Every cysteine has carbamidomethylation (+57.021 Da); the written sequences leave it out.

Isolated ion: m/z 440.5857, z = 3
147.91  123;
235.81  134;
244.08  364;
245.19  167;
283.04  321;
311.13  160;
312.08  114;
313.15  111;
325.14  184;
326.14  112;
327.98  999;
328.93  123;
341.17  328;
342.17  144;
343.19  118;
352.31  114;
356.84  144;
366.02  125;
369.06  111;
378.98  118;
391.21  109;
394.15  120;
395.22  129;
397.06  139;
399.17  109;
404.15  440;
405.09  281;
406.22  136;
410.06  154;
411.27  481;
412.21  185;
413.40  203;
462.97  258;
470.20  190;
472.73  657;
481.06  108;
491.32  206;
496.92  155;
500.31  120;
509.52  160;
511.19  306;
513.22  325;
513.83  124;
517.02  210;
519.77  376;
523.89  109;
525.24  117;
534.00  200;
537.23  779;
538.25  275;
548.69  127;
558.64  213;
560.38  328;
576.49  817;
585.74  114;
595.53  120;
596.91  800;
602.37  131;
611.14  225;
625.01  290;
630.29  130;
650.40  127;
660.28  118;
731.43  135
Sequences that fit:
1. APNLLVLTRHGE [almost certain]
Modifications: none; Molecular formula: C58H98N18O17; Intensity explained: 18%; Bond coverage: 7 of 11; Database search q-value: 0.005; Protein: Phosphoglycerate mutase (gpm1, P36623); Location: 6-17; Species: Schizosaccharomyces pombe
Fragment matches: 147.91 = y1 | 356.84 = y6++ | 462.97 = y8++ | 519.77 = y9++ | 576.49 = y10++ | 625.01 = y11++ | 283.04 = b3 | 558.64 = b10++ | 491.32 = b5-H2O

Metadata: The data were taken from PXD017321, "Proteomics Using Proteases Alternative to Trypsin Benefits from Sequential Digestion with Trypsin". The sample was obtained from Schizosaccharomyces pombe OY26. Conditions of this sample: strain: oy26; material: whole cell lysate; extract: in-gel digest with GluC. The peptides result from digestion with Glu-C. Data were collected with CID fragmentation on LTQ Orbitrap Elite. MS2 resolution: low (0.5 m/z tolerance).